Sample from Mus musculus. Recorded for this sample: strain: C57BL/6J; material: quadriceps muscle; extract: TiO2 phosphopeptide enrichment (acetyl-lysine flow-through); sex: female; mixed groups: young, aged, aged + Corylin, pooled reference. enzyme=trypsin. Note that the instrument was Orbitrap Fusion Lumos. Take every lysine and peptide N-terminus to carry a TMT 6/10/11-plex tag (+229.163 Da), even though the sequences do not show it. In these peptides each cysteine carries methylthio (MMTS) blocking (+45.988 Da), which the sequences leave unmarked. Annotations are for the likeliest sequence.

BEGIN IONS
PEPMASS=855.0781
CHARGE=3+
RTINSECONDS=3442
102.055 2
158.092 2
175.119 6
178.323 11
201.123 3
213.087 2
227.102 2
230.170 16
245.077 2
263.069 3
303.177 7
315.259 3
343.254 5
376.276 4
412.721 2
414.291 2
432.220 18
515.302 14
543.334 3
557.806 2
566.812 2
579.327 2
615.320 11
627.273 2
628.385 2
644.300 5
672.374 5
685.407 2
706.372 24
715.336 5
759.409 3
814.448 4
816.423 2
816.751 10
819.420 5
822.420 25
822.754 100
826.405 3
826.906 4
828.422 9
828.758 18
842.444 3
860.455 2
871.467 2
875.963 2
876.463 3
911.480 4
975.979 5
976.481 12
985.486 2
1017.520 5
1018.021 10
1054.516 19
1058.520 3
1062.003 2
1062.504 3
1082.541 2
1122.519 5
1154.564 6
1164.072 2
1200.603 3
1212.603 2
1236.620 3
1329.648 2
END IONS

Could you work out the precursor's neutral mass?
2562.212 Da, calculated as (m/z − 1.00728) × 3.

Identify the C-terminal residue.
R (arginine).

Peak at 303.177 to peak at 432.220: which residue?
The gap amounts to 129.043; the matching residue is glutamate (E) at residue mass 129.043.

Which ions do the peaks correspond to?
ion	m/z
y1	175.119
y3	303.177
y4	432.220
y6	644.300
y7	715.336
y8	828.422
y10	1054.516
b1	343.254
b3	515.302
b4	628.385
b5	685.407
b6	814.448
b7	871.467
b9++	557.806
b10++	615.320
y1-NH3	158.092
y6-NH3	627.273
y12-H3PO4	1236.620
y16-H3PO4++	826.405
y19-H3PO4++	975.979
y21-H3PO4++	1062.003
b10-NH3	1212.603
b12-H3PO4++	706.372
b14-H3PO4++	819.420
b15-H3PO4++	875.963
b16-H3PO4++	911.480
b18-H3PO4++	1017.520
b19-NH3++	1122.519
a1	315.259
p-H3PO4+++	822.420
PD internal	213.087
PE internal	227.102
DE internal	245.077
imm E	102.055
whole tag	230.170
y16-H3PO4++ M+1	826.906
b15-H3PO4++ M+1	876.463
y19-H3PO4++ M+1	976.481
b18-H3PO4++ M+1	1018.021
y21-H3PO4++ M+1	1062.504

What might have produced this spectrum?
LGDLGEGSRDLS[+79.9663]PELAPDEGAR 0.99

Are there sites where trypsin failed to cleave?
1; cleavage was missed after R9.

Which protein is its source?
Bromo adjacent homology domain-containing 1 protein (Bahd1, Q497V6), residues 171 to 192.

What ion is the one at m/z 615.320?
What appears at m/z 615.320 is b10++, namely the first 10 residues (LGDLGEGSRD), charge 2+.